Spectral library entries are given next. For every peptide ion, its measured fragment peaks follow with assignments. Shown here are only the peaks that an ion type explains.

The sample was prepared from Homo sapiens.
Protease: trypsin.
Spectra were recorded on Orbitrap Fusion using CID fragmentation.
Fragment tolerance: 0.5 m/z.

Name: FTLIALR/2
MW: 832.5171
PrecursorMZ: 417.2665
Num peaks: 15
221.2 193 a2
249.1 381 b2
288.2 65 y2
344.1 187 b3-H2O
359.2 264 y3
360.2 33 y3 iso1
408.2 495 precursor-H2O²⁺
472.3 304 y4
473.3 129 y4 iso1
475.2 123 b4
546.3 41 b5
585.4 999 y5
586.4 328 y5 iso1
686.4 59 y6
687.4 30 y6 iso1
Assignment confidence: 95%